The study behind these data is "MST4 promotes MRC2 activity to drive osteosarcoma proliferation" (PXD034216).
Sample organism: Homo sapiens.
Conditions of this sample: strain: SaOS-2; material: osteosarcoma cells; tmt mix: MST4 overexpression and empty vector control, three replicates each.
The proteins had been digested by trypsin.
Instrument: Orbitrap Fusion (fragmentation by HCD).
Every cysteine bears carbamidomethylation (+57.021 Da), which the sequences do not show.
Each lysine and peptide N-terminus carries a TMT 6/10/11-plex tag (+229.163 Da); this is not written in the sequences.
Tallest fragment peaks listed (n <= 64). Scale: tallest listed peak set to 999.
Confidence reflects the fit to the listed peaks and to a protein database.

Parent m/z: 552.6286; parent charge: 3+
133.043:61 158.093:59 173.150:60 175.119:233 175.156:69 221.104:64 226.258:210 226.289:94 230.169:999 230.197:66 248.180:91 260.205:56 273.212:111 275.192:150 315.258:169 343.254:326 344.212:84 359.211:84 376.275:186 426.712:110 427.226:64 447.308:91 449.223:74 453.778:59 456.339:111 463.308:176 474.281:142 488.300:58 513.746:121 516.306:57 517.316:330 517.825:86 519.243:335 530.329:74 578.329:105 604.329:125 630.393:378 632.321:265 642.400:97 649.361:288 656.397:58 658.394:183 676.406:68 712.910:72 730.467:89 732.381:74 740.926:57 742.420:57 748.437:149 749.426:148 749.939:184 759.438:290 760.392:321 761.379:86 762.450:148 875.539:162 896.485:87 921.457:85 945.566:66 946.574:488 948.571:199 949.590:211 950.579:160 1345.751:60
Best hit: ECLQHELQTIR
Match probability: 99%
Next best: none
Elemental formula: C67[13C]4H119N20[15N]O22S | Error: -1.5 ppm | Matched intensity: 40% | Cleavages seen: 8 of 10 | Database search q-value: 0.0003 | Protein match: Centromere protein F (CENPF, P49454) | Position in protein: 1232-1242 | Neutral mass: 1654.864 Da
Peak labels: imm. C(cam) at 133.043, y1-NH3 at 158.093, y1 at 175.119, whole tag at 230.169, b1 at 359.211, b5(2+) at 449.223, b6(2+) at 513.746, y4 at 517.316, b2 at 519.243, a3 at 604.329, y5 at 630.393, b3 at 632.321, b10-H2O(2+) at 732.381, y6-NH3 at 742.420, y6 at 759.438, b4 at 760.392, y7 at 896.485